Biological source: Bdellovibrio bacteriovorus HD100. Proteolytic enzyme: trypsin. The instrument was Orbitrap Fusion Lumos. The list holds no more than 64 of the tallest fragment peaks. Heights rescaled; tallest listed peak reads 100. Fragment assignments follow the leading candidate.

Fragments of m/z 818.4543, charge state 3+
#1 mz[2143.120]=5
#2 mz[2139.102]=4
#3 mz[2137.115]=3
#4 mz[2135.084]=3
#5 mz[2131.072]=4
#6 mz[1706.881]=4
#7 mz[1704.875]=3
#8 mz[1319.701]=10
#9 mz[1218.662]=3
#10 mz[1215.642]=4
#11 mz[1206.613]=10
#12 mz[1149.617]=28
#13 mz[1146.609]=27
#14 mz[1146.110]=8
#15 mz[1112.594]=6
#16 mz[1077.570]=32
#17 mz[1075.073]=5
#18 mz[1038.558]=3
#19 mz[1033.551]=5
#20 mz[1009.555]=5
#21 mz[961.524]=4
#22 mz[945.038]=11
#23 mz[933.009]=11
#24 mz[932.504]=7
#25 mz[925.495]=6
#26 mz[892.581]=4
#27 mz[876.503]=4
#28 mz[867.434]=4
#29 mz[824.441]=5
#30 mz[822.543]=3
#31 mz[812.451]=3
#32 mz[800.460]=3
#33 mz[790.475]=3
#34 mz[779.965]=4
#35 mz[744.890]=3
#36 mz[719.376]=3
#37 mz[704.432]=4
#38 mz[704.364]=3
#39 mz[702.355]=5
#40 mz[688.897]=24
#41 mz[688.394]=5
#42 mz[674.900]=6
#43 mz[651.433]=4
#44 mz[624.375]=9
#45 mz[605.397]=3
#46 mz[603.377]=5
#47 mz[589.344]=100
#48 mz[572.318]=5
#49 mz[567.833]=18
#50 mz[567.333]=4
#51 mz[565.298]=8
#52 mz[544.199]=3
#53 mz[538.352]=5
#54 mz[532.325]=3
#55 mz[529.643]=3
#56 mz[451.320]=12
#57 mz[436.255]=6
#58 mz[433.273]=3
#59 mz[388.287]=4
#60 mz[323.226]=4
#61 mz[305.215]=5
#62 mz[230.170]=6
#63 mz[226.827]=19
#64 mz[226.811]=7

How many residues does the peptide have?
Length: 15 residues.

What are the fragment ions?
y4 = 532.325, y5 = 589.344, y7 = 867.434, y9 = 1077.570, y10 = 1206.613, y11 = 1319.701, y12^2 = 876.503, y13^2 = 945.038, y14^2 = 1009.555, b1 = 436.255, b2 = 565.298, b3 = 702.355, b4^2 = 567.833, b5^2 = 624.375, b6^2 = 688.897, b10^2 = 933.009, b11^2 = 961.524, y5-17 = 572.318, precursor-18^3 = 812.451, intact tag = 305.215

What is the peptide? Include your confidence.
[TMTpro]-MEHK[TMTpro]IEPLYDGPLFR
Conf.: firm
Competing matches: n/a

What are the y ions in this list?
y4, y5, y7, y9, y10, y11, y12, y13 and y14.

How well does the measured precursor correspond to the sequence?
The calculated m/z equals 818.4551; accordingly, the error equals -0.9 ppm.